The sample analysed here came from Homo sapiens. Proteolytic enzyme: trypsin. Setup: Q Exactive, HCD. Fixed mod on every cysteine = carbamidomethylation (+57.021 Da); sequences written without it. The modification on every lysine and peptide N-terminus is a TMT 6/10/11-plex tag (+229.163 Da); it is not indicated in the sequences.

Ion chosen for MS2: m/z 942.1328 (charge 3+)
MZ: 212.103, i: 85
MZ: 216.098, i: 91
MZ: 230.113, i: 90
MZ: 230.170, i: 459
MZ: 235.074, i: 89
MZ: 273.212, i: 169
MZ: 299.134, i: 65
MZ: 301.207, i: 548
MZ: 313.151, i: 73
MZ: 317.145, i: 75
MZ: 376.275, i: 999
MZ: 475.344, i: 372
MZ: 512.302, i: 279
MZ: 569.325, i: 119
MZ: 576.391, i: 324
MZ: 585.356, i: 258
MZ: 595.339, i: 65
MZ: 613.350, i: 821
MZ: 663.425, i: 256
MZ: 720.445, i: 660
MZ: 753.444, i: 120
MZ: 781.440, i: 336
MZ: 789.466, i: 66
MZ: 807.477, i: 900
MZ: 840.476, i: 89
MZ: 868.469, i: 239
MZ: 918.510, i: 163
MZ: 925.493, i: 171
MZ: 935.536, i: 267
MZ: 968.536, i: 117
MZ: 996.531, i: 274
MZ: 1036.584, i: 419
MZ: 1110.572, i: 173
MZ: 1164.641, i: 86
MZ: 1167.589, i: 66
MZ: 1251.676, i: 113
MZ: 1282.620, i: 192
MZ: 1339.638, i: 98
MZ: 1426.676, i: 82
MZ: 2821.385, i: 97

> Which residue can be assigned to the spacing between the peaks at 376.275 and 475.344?
The interval measures 99.069 and matches valine (V), residue mass 99.068.

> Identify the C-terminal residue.
That is lysine (K).

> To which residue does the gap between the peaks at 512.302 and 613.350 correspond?
A difference of 101.048 is observed; it matches threonine (T), residue mass 101.048.

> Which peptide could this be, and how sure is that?
- APNTPASGANGDGSM(+15.99)SQTQSGSTVK (99%)

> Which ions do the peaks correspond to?
- 212.103: int(PN)
- 216.098: int(NT)
- 230.113: int(QT)
- 230.170: cleaved tag
- 235.074: int(SM(+15.99))
- 273.212: a1+
- 299.134: int(SQT-H2O)
- 301.207: b1+
- 313.151: int(PNT)
- 317.145: int(SQT)
- 376.275: y1+
- 475.344: y2+
- 512.302: b3+
- 576.391: y3+
- 585.356: a4+
- 595.339: b4-H2O+
- 613.350: b4+
- 663.425: y4+
- 720.445: y5+
- 753.444: a6+
- 781.440: b6+
- 789.466: y6-H2O+
- 807.477: y6+
- 840.476: a7+
- 868.469: b7+
- 918.510: y7-NH3+
- 925.493: b8+
- 935.536: y7+
- 968.536: a9+
- 996.531: b9+
- 1036.584: y8+
- 1110.572: b10+
- 1164.641: y9+
- 1167.589: b11+
- 1251.676: y10+
- 1282.620: b12+
- 1339.638: b13+
- 1426.676: b14+

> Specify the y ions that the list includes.
y1, y2, y3, y4, y5, y6, y7, y8, y9 and y10.

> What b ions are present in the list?
b1, b3, b4, b6, b7, b8, b9, b10, b11, b12, b13 and b14.